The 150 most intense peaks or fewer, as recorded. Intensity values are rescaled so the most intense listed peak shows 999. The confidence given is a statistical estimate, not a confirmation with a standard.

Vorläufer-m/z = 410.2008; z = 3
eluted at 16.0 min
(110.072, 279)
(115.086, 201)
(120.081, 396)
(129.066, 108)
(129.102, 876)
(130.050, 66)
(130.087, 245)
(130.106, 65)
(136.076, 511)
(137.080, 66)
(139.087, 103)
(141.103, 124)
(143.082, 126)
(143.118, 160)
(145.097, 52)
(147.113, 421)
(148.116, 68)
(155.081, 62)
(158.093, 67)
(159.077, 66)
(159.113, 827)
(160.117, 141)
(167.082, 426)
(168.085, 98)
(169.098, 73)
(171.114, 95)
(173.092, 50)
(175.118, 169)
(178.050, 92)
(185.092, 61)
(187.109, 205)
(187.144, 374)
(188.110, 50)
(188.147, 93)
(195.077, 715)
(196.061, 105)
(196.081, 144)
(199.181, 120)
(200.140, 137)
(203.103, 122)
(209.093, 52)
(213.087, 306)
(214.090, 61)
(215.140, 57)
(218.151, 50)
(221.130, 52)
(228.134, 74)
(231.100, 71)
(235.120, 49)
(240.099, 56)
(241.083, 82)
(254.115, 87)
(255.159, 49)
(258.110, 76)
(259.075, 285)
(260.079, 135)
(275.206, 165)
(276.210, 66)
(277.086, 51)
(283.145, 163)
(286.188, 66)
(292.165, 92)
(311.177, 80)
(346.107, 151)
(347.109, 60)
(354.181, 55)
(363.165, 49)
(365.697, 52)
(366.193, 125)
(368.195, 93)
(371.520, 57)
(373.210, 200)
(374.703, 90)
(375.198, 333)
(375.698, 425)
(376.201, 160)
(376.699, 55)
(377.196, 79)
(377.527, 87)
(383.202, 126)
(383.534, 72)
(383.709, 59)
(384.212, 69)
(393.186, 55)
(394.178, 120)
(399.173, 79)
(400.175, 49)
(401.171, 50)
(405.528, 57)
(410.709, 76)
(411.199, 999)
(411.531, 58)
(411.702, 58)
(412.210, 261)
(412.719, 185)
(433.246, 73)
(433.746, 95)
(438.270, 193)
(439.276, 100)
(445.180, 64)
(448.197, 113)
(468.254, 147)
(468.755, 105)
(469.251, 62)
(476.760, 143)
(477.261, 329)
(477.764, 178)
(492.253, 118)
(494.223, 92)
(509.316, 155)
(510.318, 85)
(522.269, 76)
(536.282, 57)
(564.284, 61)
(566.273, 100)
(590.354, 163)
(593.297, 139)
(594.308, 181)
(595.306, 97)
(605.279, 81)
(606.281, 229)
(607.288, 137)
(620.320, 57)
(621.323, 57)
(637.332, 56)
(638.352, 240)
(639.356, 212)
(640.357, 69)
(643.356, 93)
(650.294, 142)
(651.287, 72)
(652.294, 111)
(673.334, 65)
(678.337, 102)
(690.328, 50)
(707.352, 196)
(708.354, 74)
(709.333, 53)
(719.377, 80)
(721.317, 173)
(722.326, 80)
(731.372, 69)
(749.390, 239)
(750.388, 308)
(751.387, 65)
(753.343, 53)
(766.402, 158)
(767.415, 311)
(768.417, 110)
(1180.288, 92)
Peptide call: EM[Oxidation]SVQEAYKK - very strong
Modified residues: oxidation on M2; Molecular formula: C52H85N13O19S; Theoretical neutral mass: 1227.5805 Da; Precursor error: +0.0 ppm; Explained intensity: 26%; Cleavages seen: 8 of 9; Species: Homo sapiens
Matched peaks:
m/z 129.102: y1-H2O
m/z 130.087: y1-NH3
m/z 130.106: y1-H2O 13C
m/z 136.076: imm Y
m/z 137.080: imm Y 13C
m/z 147.113: y1
m/z 148.116: y1 13C
m/z 213.087: b2-CH4SO
m/z 214.090: b2-CH4SO 13C
m/z 255.159: y4 2+
m/z 259.075: b2-H2O
m/z 275.206: y2
m/z 276.210: y2 13C
m/z 277.086: b2
m/z 346.107: b3-H2O
m/z 347.109: b3-H2O 13C
m/z 374.703: y6-H2O 2+
m/z 375.198: y6-NH3 2+
m/z 383.709: y6 2+
m/z 433.246: y7 2+
m/z 438.270: y3
m/z 439.276: y3 13C
m/z 445.180: b4-H2O
m/z 468.254: y8-NH3 2+
m/z 468.755: y8-NH3 2+ 13C
m/z 476.760: y8 2+
m/z 509.316: y4
m/z 510.318: y4 13C
m/z 621.323: y5-NH3
m/z 638.352: y5
m/z 749.390: y6-NH3
m/z 766.402: y6

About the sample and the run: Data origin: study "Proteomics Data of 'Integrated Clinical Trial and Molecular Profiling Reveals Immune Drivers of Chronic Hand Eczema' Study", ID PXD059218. The sample under study is from Homo sapiens. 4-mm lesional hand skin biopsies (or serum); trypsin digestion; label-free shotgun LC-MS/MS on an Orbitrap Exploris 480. Experimental condition: material: skin. The peptides come from proteins digested with trypsin. Data were collected with HCD fragmentation on Orbitrap Exploris 480.